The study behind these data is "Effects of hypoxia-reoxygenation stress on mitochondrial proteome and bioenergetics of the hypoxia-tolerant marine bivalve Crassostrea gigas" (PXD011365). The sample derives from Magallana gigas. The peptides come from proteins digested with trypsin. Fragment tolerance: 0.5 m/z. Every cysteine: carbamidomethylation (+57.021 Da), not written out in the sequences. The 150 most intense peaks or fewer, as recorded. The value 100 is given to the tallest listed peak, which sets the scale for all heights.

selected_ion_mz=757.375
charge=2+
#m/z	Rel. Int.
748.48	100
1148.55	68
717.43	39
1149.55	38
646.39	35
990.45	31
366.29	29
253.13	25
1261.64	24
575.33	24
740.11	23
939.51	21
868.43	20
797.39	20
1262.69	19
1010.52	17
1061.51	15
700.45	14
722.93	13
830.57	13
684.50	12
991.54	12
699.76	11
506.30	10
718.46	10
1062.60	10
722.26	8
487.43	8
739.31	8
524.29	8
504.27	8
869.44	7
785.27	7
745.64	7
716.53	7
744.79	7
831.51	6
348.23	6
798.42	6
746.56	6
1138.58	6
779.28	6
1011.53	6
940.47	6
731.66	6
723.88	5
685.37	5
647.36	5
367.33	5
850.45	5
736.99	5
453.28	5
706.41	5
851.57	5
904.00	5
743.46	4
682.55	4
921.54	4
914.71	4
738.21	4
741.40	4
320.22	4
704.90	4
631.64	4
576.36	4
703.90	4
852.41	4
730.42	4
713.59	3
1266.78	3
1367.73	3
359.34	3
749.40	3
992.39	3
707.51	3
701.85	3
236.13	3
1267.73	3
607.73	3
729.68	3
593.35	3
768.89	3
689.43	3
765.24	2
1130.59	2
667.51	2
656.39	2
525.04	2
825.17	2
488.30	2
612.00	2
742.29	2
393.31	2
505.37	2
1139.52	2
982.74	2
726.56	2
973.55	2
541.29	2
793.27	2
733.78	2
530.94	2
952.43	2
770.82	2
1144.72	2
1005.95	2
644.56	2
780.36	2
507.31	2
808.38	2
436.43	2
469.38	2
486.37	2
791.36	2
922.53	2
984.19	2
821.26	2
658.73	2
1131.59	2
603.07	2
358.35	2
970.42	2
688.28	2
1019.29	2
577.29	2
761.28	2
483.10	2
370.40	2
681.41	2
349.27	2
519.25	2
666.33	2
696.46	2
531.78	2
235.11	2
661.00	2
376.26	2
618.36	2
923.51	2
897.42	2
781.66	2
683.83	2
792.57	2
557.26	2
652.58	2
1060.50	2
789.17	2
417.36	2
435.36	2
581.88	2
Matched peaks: 504.27 (y4), 575.33 (y5), 646.39 (y6), 717.43 (y7), 830.57 (y8), 990.45 (y9), 1061.51 (y10), 1148.55 (y11), 1261.64 (y12), 699.76 (y13++), 253.13 (b2), 366.29 (b3), 453.28 (b4), 524.29 (b5), 797.39 (b7), 868.43 (b8), 939.51 (b9), 1010.52 (b10), 1138.58 (b11), 1367.73 (b13), 973.55 (y9-NH3), 1130.59 (y11-H2O), 348.23 (b3-H2O), 506.30 (b5-H2O), 850.45 (b8-H2O), 921.54 (b9-H2O), 656.39 (a6), 684.50 (b13++ or b6), 748.48 (parent-H2O++), 367.33 (b3 isotope), 505.37 (y4 isotope), 507.31 (b5-H2O isotope), 576.36 (y5 isotope), 647.36 (y6 isotope), 718.46 (y7 isotope), 798.42 (b7 isotope), 831.51 (y8 isotope), 869.44 (b8 isotope), 922.53 (b9-H2O isotope), 940.47 (b9 isotope), 991.54 (y9 isotope), 1011.53 (b10 isotope), 1062.60 (y10 isotope), 1139.52 (b11 isotope), 1149.55 (y11 isotope), 1262.69 (y12 isotope)
Putative IDs:
#1 DHISACIAAAQQTK, probability 99%
Modifications: only the fixed ones
Explained intensity: 67%
Bond coverage: 12 of 13
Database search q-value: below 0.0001
Observed mass: 1512.735 Da
Order taken from the database: Q12-T13